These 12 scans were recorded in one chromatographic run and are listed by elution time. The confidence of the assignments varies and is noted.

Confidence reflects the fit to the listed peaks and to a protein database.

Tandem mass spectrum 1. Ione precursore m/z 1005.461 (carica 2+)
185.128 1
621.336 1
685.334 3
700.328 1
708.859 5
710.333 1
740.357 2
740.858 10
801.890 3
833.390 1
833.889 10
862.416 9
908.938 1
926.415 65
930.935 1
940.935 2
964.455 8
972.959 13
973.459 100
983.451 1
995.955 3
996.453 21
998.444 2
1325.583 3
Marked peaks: 185.128 (y1), 685.334 (y5), 740.858 (y12++), 833.889 (y14++), 940.935 (y16++), 1325.583 (b12), 621.336 (y5-CH4SO), 708.859 (y12-CH4SO++), 801.890 (y14-CH4SO++), 908.938 (y16-CH4SO++), 973.459 (precursor-CH4SO++), 996.453 (precursor-H2O++)
Possible identities:
1. EVDADTAQAER[+10.0083]EPQQM[+15.9949]R[+10.0083] (probable)
From protein: Glucosidase 2 subunit beta (GCS2beta, Q9VJD1)
Organism: Drosophila melanogaster

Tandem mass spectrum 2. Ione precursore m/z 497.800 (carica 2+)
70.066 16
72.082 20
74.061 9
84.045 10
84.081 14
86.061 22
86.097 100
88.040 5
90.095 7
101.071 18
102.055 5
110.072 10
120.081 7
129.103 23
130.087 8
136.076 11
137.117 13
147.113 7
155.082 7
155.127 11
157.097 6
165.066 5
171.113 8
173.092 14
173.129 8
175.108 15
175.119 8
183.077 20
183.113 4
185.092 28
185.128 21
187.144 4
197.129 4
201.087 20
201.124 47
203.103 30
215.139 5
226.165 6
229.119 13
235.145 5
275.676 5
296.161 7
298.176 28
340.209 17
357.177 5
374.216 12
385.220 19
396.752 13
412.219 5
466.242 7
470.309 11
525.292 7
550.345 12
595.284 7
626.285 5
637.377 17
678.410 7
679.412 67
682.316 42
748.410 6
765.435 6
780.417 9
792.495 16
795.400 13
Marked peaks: 155.127 (y1), 679.412 (y6), 340.209 (y6++), 792.495 (y7), 396.752 (y7++), 203.103 (b2), 137.117 (y1-H2O), 185.092 (b2-H2O), 298.176 (b3-H2O), 74.061 (a1), 175.108 (a2), 525.292 (int PGFSK[+8.0142]), 70.066 (immonium P), 86.097 (immonium L/I), 120.081 (immonium F)
Possible identities:
1. TTLPGFSK[+8.0142]K[+8.0142] (unlikely)

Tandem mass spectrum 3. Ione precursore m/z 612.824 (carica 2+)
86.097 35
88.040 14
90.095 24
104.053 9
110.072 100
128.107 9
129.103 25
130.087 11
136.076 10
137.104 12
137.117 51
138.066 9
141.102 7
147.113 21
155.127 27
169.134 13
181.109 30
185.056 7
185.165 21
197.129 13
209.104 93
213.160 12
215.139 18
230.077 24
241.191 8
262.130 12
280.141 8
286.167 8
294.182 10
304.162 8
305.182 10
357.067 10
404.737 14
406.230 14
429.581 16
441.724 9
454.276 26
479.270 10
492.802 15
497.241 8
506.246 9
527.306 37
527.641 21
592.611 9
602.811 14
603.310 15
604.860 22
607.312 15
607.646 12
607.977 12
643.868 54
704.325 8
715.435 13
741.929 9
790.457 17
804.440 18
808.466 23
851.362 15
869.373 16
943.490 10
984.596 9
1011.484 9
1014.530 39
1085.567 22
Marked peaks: 147.113 (y1), 305.182 (y3), 406.230 (y4), 715.435 (y7), 943.490 (y8), 1014.530 (y9), 1085.567 (y10), 209.104 (b2), 280.141 (b3), 704.325 (b6), 129.103 (y1-H2O), 130.087 (y1-NH3), 262.130 (b3-H2O), 181.109 (a2), 602.811 (precursor-H2O++), 86.097 (immonium L/I), 110.072 (immonium H), 603.310 (precursor-H2O++ 13C)
Possible identities:
1. HAAC[+125.0477]PVLTGTK via the M+2 peak (confident)
From protein: procollagen-proline 4-dioxygenase (PH4alphaEFB, Q9VA69)
Organism: Drosophila melanogaster

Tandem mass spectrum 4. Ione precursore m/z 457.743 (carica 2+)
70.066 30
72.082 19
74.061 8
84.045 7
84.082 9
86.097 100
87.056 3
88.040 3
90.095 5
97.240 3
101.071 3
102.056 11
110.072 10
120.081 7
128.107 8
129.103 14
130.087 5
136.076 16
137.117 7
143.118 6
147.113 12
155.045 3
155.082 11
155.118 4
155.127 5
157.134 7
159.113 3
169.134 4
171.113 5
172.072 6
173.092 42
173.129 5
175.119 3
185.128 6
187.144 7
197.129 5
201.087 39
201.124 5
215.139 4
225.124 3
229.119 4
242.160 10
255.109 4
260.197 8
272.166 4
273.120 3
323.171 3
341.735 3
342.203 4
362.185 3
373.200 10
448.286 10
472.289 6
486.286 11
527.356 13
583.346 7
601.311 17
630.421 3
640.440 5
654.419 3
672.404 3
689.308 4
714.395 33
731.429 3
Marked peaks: 155.127 (y1), 242.160 (y2), 373.200 (y3), 486.286 (y4), 601.311 (y5), 714.395 (y6), 201.087 (b2), 137.117 (y1-H2O), 173.092 (a2), 201.124 (int ID-CO), 229.119 (int ID), 342.203 (int IDI), 84.045 (immonium E-H2O), 86.097 (immonium L/I), 88.040 (immonium D), 102.056 (immonium E)
Possible identities:
1. AEIDIMSK[+8.0142] (confident)

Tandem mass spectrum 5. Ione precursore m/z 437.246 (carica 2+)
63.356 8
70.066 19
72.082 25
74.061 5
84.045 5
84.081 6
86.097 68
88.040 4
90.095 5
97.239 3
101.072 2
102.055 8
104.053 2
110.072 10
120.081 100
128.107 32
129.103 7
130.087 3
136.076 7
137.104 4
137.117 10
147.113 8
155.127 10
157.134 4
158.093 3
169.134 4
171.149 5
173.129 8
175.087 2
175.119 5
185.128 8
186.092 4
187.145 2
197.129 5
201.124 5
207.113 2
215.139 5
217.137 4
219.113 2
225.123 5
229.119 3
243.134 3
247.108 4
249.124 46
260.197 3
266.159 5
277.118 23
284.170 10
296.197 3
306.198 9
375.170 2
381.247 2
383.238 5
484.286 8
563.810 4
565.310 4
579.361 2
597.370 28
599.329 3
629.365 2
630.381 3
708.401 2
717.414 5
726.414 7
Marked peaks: 155.127 (y1), 284.170 (y2), 383.238 (y3), 484.286 (y4), 597.370 (y5), 726.414 (y6), 277.118 (b2), 137.117 (y1-H2O), 266.159 (y2-H2O), 579.361 (y5-H2O), 708.401 (y6-H2O), 249.124 (a2), 173.129 (int TV-CO), 187.145 (int LT-CO), 197.129 (int LT-H2O), 201.124 (int TV), 215.139 (int LT), 225.123 (int EL-H2O), 229.119 (int VE), 243.134 (int EL), 72.082 (immonium V), 74.061 (immonium T), 84.045 (immonium E-H2O), 86.097 (immonium L/I), 102.055 (immonium E), 120.081 (immonium F)
Possible identities:
1. FELTVEK[+8.0142] (confident)
From protein: Protein Pixie (pix, Q9VSS1)
Organism: Drosophila melanogaster

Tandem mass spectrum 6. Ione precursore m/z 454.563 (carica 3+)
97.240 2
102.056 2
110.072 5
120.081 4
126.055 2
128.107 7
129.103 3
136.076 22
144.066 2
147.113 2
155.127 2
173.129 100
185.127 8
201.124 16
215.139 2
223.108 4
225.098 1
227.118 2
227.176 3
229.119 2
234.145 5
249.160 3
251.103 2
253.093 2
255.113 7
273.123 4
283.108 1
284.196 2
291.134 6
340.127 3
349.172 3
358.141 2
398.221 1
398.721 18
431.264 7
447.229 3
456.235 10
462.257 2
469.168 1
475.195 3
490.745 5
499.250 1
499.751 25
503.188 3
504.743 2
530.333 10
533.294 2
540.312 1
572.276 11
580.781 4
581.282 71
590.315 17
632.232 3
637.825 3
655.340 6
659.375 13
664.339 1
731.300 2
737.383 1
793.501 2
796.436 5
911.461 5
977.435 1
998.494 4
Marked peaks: 185.127 (y1), 284.196 (y2), 431.264 (y3), 530.333 (y4), 659.375 (y5), 796.436 (y6), 398.721 (y6++), 911.461 (y7), 456.235 (y7++), 998.494 (y8), 499.751 (y8++), 581.282 (y9++), 637.825 (y10++), 201.124 (b2), 447.229 (y7-H2O++), 490.745 (y8-H2O++), 572.276 (y9-H2O++), 173.129 (a2), 223.108 (int YS-CO), 225.098 (int DH-CO), 229.119 (int EV), 251.103 (int YS), 253.093 (int DH), 340.127 (int SDH), 469.168 (int SDHE), 503.188 (int YSDH), 102.056 (immonium E), 110.072 (immonium H), 120.081 (immonium F), 136.076 (immonium Y)
Possible identities:
1. SLYSDHEVFVR[+10.0083] (confident)
From protein: Heat shock protein 75 kDa, mitochondrial (Trap1, A1Z6L9)
Organism: Drosophila melanogaster

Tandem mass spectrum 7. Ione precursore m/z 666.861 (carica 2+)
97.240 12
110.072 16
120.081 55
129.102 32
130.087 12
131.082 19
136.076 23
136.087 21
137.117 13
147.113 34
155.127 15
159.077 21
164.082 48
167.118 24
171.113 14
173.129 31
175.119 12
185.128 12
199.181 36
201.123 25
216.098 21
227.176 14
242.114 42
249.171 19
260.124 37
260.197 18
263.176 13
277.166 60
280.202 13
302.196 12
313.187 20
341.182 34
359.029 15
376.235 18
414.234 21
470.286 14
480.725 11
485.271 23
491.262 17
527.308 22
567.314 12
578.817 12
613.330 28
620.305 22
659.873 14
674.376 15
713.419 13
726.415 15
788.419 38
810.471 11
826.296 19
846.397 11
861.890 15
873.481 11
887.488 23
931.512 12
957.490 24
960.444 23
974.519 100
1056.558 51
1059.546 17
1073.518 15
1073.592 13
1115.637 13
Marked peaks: 155.127 (y1), 302.196 (y2), 470.286 (y4), 527.308 (y5), 674.376 (y6), 788.419 (y7), 887.488 (y8), 974.519 (y9), 1073.592 (y10), 159.077 (b2), 260.124 (b3), 137.117 (y1-H2O), 957.490 (y9-NH3), 1056.558 (y10-NH3), 578.817 (y11-H2O++), 242.114 (b3-H2O), 341.182 (b4-H2O), 846.397 (b9-NH3), 131.082 (a2), 120.081 (immonium F)
Possible identities:
1. SATVSVNFGPAFK[+8.0142] (probable)
From protein: Set1/Ash2 histone methyltransferase complex subunit ASH2 (ash2, Q94545)
Organism: Drosophila melanogaster

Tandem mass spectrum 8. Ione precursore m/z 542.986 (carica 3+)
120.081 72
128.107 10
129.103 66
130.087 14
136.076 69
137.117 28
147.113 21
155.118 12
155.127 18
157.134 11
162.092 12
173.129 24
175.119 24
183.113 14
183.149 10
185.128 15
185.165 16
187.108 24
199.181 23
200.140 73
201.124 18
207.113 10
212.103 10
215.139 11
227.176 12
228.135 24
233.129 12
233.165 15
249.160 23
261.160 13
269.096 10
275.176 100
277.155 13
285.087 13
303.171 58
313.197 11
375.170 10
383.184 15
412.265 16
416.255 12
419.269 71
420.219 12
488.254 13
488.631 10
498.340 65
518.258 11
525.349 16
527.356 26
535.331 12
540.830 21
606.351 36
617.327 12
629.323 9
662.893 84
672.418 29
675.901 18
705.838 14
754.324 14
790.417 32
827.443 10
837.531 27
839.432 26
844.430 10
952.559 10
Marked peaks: 175.119 (y1), 498.340 (y4), 837.531 (y7), 419.269 (y7++), 952.559 (y8), 540.830 (y9++), 606.351 (y10++), 662.893 (y11++), 303.171 (b2), 416.255 (b3), 790.417 (b6), 162.092 (a1), 275.176 (a2), 199.181 (int LI-CO), 212.103 (int PN), 227.176 (int LI), 375.170 (int MKD), 488.254 (int IMKD), 136.076 (immonium Y)
Possible identities:
1. [+26.0157]-YLIMKDPNKPIIR (likely)

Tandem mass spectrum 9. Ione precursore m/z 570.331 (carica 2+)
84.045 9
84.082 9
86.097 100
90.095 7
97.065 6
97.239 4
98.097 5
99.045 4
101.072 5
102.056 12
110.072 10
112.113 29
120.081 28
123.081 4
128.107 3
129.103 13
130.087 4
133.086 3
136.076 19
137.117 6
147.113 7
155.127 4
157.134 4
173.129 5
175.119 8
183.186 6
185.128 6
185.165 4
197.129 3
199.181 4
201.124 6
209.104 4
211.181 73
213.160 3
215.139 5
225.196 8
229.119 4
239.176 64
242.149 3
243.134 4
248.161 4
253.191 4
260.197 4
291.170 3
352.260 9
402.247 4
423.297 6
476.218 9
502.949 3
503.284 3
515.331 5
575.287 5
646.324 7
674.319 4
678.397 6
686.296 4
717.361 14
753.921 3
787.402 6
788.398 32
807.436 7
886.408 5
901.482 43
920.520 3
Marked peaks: 147.113 (y1), 248.161 (y2), 476.218 (y3), 575.287 (y4), 646.324 (y5), 717.361 (y6), 788.398 (y7), 901.482 (y8), 239.176 (b2), 352.260 (b3), 423.297 (b4), 129.103 (y1-H2O), 130.087 (y1-NH3), 98.097 (a1), 211.181 (a2), 157.134 (int IA-CO), 185.128 (int IA), 242.149 (int AAV), 84.082 (immonium K-NH3), 86.097 (immonium L/I)
Possible identities:
1. [+26.0157]-VLIAAAVC[+125.0477]TK (likely)

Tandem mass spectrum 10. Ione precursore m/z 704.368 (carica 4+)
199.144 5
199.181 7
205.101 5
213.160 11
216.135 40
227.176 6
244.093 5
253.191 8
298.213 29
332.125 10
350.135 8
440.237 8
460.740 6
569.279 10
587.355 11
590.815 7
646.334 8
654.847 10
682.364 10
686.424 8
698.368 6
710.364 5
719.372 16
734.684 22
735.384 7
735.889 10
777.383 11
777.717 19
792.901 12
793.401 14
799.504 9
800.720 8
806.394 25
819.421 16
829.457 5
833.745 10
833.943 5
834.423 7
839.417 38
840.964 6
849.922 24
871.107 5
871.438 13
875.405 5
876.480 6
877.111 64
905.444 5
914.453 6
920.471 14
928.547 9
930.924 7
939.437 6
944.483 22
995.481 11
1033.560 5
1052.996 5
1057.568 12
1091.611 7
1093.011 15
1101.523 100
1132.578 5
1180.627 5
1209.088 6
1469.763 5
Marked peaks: 440.237 (y3), 569.279 (y4), 682.364 (y5), 819.421 (y6), 920.471 (y7), 460.740 (y7++), 1033.560 (y8), 1180.627 (y9), 590.815 (y9++), 654.847 (y10++), 719.372 (y11++), 792.901 (y12++), 849.922 (y13++), 995.481 (y15++), 1052.996 (y16++), 1101.523 (y17++), 734.684 (y17+++), 777.383 (y18+++), 1209.088 (y19++), 806.394 (y19+++), 839.417 (y20+++), 877.111 (y21+++), 298.213 (b3), 646.334 (y10-NH3++), 710.364 (y11-H2O++), 905.444 (y14-NH3++), 1093.011 (y17-NH3++), 199.181 (int LL-CO), 213.160 (int LV), 216.135 (int SK), 227.176 (int LL), 777.717 (y18+++ 13C), 793.401 (y12++ 13C)
Possible identities:
1. ALLVSKPDYQNFEQFLTHLEHQR via the M+1 peak (confident)
From protein: Deoxyribodipyrimidine photo-lyase (phr, Q24443)
Organism: Drosophila melanogaster

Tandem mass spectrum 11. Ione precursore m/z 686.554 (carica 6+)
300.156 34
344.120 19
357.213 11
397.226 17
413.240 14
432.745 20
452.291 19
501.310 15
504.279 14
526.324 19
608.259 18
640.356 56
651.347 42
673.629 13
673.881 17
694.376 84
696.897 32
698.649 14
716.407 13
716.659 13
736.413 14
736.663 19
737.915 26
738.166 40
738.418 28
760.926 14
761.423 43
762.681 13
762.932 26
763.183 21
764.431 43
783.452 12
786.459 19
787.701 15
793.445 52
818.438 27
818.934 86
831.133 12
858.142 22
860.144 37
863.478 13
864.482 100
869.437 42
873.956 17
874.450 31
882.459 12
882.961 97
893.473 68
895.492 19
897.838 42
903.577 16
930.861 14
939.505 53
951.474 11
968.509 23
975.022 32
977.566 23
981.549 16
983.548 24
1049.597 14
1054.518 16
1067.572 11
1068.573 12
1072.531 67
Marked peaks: 903.577 (y8), 452.291 (y8++), 786.459 (y14++), 831.133 (y22+++), 860.144 (y23+++), 897.838 (y24+++), 930.861 (y25+++), 983.548 (y27+++), 1049.597 (y29+++), 413.240 (b4), 526.324 (b5), 869.437 (b8), 968.509 (b9), 1067.572 (b10), 951.474 (b9-NH3), 300.156 (int IEG), 344.120 (int NND), 357.213 (int VVSA), 1068.573 (b10 13C)
Possible identities:
1. LIEGINNDVVVSAVLSGSHIFIQHPLHPSHPSLPLLQK[+8.0142] (probable)
From protein: RE73736p (spoon, Q7KVW1)
Organism: Drosophila melanogaster

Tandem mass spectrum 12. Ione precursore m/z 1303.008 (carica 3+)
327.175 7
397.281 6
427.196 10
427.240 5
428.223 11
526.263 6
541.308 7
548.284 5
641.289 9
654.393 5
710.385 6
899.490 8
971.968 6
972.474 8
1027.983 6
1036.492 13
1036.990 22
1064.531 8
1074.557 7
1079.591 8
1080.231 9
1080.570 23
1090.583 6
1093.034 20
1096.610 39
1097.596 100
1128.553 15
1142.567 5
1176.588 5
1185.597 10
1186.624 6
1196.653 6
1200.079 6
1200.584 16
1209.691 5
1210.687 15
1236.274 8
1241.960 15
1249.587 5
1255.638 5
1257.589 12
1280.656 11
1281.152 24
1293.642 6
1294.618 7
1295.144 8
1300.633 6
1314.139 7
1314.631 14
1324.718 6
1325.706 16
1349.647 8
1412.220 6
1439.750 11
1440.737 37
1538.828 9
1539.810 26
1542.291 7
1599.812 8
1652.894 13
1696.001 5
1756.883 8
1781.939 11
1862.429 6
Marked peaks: 427.240 (y4), 1096.610 (y11), 1209.691 (y12), 1324.718 (y13), 1439.750 (y14), 1538.828 (y15), 710.385 (b7), 972.474 (b9), 1128.553 (b20++), 1349.647 (b24++), 1079.591 (y11-NH3), 1176.588 (b21-NH3++)
Possible identities:
1. ALPNSQVDFSNILHGEQYLEIVDDLPTSGTLLTNGK[+8.0142] (probable)
From protein: Peroxisomal multifunctional enzyme type 2 (Mfe2, Q9VXJ0)
Organism: Drosophila melanogaster

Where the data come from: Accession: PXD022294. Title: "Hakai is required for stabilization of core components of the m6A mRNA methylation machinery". Source species: Drosophila melanogaster. Digestion of the proteins employed trypsin. The spectra come from Q Exactive Plus, and fragmentation was by HCD.